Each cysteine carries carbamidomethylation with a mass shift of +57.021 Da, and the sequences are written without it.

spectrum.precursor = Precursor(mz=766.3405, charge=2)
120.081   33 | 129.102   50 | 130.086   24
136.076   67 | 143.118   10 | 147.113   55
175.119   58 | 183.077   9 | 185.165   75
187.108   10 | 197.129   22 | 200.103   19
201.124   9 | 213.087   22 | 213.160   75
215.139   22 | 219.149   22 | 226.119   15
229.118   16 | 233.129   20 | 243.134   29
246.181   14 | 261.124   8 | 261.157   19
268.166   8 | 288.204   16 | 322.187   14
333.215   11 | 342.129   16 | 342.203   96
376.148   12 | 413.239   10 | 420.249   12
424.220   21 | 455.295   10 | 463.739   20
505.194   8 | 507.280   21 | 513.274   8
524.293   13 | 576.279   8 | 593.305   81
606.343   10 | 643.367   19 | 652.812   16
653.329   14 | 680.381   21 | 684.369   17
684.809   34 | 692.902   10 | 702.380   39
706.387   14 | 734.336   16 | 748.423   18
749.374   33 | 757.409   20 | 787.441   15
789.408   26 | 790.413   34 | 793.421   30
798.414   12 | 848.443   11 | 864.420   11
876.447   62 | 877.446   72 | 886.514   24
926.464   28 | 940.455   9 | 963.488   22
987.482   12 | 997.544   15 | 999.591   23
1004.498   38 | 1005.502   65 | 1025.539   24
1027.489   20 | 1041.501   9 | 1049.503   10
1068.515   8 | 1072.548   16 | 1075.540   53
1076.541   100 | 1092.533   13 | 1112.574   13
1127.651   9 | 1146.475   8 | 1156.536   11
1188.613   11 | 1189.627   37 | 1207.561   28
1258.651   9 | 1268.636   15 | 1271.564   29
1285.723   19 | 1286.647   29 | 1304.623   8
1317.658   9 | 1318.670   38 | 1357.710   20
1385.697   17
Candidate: YPDESM(ox)SLPTGYR - 99%
Calculated mass: 1530.6661 Da | Precursor error: +0.3 ppm | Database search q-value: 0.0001 | Residues the ladder does not order: P9-Y12
Ions assigned:
y5 593.305
imm. Y 136.076
y1 175.119
y12(2+) 684.809
y7 793.421
y11 1271.564
y11-CH4SO 1207.561
y9-CH4SO 963.488
a2 233.129
y9 1027.489
y12-CH4SO(2+) 652.812
y6 706.387
y10-CH4SO 1092.533
b3 376.148
y10 1156.536
y8 940.455
b4 505.194
b2 261.124
y5-NH3 576.279
Looks chimeric with: IVEIAQSSPSTEIR (2+, m/z 765.41): b2 213.160, y2 288.204, b3 342.203, y6 702.380, y7 789.408, y8 876.447, y9 1004.498, y10 1075.540, y12 1317.658

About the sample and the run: The sample: organism: Metallosphaera javensis; material: whole cells; treatment: none (host monoculture). Enzymatic digestion was performed using trypsin. The instrument was Orbitrap Exploris 480, and the fragmentation method was HCD.